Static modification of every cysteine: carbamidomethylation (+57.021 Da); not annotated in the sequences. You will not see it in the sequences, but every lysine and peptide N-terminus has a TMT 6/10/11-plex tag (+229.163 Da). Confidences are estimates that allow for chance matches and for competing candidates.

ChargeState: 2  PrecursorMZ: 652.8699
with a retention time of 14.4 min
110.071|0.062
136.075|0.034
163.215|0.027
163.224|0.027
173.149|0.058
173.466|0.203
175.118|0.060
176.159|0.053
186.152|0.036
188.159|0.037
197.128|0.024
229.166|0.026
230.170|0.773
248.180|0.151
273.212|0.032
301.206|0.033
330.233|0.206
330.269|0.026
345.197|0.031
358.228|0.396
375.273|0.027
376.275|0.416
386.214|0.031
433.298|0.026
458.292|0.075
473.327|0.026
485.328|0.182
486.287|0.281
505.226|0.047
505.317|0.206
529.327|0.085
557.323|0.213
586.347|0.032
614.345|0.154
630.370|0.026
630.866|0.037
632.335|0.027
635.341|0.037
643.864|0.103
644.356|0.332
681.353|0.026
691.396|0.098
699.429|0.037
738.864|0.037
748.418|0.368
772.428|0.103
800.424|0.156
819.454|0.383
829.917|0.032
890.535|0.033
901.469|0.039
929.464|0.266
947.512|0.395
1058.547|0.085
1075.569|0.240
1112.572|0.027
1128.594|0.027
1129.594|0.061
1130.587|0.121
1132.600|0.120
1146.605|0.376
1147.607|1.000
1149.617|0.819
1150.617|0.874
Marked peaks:
y1	376.275
y2	505.317
y3	691.396
y4	748.418
y5	819.454
y6	947.512
b1	358.228
b2	486.287
b3	557.323
b4	614.345
b5	800.424
b6	929.464
a1	330.233
a2	458.292
a3	529.327
a4	586.347
a5	772.428
a6	901.469
precursor-18(2+)	643.864
precursor-17(2+)	644.356
cleaved tag	230.170
Putative peptide: QQAGWEK (very strong, 99%)
PTMs: only the fixed ones; Elemental formula: C53[13C]8H95N13[15N]2O16; Calculated mass: 1303.7290 Da; Precursor error: -2.9 ppm; Explained intensity: 49%; Bonds covered: 6 of 6; Protein match: Saccharopine dehydrogenase [NAD(+), L-lysine-forming] (CTHT_0060440, G0SF14); Location: 99-105; Organism: Chaetomium thermophilum; Measured neutral mass: 1303.725 Da

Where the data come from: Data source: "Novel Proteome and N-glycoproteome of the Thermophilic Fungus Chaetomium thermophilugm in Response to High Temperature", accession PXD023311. Sample species: Thermochaetoides thermophila. Enzyme used for proteolysis: trypsin. Recorded with HCD fragmentation (instrument: Q Exactive Plus).